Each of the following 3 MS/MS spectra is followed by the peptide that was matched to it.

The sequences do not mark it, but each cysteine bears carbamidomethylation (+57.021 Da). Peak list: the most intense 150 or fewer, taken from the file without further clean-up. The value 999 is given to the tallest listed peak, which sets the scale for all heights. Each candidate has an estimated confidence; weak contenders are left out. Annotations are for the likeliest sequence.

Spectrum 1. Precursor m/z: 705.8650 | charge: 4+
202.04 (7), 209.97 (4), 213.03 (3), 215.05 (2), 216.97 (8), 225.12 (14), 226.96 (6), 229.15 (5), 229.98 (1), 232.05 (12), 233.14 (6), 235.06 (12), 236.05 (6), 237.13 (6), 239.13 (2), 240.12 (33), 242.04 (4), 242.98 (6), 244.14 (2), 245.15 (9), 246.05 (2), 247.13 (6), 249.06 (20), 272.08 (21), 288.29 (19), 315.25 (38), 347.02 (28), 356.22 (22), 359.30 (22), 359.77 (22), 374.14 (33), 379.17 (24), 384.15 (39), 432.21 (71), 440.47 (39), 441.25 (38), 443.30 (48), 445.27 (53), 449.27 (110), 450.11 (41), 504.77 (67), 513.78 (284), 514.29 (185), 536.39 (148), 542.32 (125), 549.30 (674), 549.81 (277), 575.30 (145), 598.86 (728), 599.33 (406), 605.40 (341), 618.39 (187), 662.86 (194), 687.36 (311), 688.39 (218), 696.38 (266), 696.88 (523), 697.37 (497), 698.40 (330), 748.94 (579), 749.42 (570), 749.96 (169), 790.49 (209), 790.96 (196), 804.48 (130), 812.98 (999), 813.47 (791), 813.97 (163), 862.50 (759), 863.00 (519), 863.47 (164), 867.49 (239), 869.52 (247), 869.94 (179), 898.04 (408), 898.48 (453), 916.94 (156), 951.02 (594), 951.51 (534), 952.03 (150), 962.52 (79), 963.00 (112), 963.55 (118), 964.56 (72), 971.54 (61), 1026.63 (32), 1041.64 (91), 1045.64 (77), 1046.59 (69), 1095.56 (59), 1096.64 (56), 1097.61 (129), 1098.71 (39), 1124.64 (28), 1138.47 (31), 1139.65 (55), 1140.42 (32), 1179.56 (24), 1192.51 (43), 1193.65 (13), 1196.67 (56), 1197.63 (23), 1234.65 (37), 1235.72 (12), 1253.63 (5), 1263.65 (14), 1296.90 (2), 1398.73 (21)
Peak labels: 432.21 -> b4, 449.27 -> b9^2, 513.78 -> b10^2, 542.32 -> y13^3, 549.30 -> b11^2, 575.30 -> y14^3, 598.86 -> b12^2, 662.86 -> b13^2, 748.94 -> y12^2, 790.96 -> b16^2, 812.98 -> y13^2, 862.50 -> y14^2, 869.52 -> a9, 898.04 -> y15^2, 962.52 -> y16^2, 1026.63 -> b10, 1041.64 -> y18^2, 1097.61 -> b11, 1098.71 -> b11 13C, 1179.56 -> b12-NH3, 1196.67 -> b12, 1197.63 -> b12 13C
Suggested sequence: SSTRPPLSAEAVQANAETYRQQIFR (confidence 90%)
Matched intensity: 37%
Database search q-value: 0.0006
Protein match: Tyrosine--tRNA ligase (tyrS, A0A1E7YQ47)
Taxon: Acidithiobacillus caldus

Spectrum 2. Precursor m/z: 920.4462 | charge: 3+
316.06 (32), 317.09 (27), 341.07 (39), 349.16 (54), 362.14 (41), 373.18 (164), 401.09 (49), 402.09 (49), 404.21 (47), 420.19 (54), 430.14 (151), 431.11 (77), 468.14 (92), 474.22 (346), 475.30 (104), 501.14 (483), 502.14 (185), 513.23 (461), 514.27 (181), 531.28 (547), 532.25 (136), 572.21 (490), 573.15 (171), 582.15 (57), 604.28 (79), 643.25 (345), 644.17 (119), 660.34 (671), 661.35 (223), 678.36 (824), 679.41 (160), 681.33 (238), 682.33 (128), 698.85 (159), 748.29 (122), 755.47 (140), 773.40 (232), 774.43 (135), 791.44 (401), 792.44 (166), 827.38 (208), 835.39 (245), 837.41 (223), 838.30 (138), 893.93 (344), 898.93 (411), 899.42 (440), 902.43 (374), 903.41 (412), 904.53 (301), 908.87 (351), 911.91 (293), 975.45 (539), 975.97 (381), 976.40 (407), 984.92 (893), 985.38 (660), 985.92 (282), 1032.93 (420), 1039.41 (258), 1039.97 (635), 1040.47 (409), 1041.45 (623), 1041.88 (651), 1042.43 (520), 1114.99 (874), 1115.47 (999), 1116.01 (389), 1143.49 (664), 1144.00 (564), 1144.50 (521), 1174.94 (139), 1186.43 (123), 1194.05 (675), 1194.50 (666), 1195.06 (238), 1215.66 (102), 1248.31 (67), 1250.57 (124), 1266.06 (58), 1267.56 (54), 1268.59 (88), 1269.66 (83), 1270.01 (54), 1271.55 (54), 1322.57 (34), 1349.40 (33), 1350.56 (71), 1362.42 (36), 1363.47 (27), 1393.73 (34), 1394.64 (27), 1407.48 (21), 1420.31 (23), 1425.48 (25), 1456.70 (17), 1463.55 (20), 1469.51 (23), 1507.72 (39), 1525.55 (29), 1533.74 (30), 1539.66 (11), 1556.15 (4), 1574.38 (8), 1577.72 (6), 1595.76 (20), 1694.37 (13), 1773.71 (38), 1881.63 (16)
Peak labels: 373.18 -> y3, 402.09 -> b4, 474.22 -> y4, 475.30 -> y4 13C, 531.28 -> y5, 532.25 -> y5 13C, 678.36 -> y6, 679.41 -> y6 13C, 773.40 -> y7-H2O, 774.43 -> y7-H2O 13C, 791.44 -> y7, 792.44 -> y7 13C, 835.39 -> b16^2, 975.45 -> y9, 984.92 -> b19^2, 1041.88 -> b20^2, 1115.47 -> b21^2, 1143.49 -> b22^2, 1194.05 -> b23^2, 1270.01 -> y24-H2O^2, 1533.74 -> y14-H2O
Suggested sequence: TTQAAAEAHPDDLANYDAILFGTPTR (confidence 90%)
Matched intensity: 31%
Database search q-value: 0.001
Protein match: NAD(P)H dehydrogenase (quinone) (BAE27_12155, A0A1E7YKB1)
Taxon: Acidithiobacillus caldus

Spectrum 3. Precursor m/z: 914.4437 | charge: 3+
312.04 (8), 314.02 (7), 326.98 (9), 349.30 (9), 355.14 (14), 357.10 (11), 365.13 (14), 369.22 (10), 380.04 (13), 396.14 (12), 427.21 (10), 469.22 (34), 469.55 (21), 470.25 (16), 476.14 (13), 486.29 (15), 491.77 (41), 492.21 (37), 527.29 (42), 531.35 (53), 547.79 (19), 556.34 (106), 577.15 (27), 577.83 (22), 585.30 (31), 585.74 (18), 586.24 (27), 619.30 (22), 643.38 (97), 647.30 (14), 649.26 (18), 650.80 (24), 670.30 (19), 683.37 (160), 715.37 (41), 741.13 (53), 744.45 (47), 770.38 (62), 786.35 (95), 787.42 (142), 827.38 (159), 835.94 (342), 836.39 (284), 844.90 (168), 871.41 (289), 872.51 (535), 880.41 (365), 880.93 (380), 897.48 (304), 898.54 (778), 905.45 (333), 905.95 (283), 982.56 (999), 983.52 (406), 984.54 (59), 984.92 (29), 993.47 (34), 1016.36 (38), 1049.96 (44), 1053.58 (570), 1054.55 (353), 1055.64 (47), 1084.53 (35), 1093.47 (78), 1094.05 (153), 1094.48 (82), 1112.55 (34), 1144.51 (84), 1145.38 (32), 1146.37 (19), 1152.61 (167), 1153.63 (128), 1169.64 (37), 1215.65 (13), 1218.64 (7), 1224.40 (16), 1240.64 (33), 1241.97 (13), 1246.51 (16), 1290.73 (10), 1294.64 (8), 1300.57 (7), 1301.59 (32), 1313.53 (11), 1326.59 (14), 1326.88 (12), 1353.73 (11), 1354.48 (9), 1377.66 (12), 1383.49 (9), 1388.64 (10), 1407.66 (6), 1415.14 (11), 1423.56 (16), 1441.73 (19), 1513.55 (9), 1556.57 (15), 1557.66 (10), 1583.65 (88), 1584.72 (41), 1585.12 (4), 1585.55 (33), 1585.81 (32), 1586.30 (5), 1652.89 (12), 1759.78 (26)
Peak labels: 469.22 -> y4, 491.77 -> y9^2, 527.29 -> y10^2, 556.34 -> y5, 585.30 -> b12^2, 643.38 -> y6, 650.80 -> b13^2, 715.37 -> b6, 744.45 -> a7, 786.35 -> b16-H2O^2, 835.94 -> b17-H2O^2, 844.90 -> b17^2, 871.41 -> b18-H2O^2, 880.41 -> b18^2, 982.56 -> y9, 983.52 -> y9 13C, 993.47 -> b20^2, 1049.96 -> b21^2, 1053.58 -> y10, 1054.55 -> y10 13C, 1093.47 -> b22^2, 1094.48 -> b11-H2O, 1112.55 -> b11, 1152.61 -> y11, 1153.63 -> y11 13C, 1240.64 -> b25-H2O^2, 1441.73 -> y14, 1759.78 -> b18
Suggested sequence: RQTQNSGPATAGMDSSVAPELSSPQPK (confidence 99%)
Matched intensity: 49%
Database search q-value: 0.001
Protein match: HTH cro/C1-type domain-containing protein (BAE27_10215, A0A1E7YL97)
Taxon: Acidithiobacillus caldus

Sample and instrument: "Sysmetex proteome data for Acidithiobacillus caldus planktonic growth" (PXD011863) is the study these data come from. The sample was sourced from Acidithiobacillus caldus. Part of a biomining project studying planktonic and mineral-attached (biofilm) cells of acidophilic bacteria during chalcopyrite bioleaching, alone or in combinations and inoculation orders. This dataset holds proteomes of planktonic Acidithiobacillus caldus cells. enzyme=trypsin. These spectra were measured on LTQ Orbitrap Elite. Fragments were measured at unit resolution, so match them within 0.5 m/z.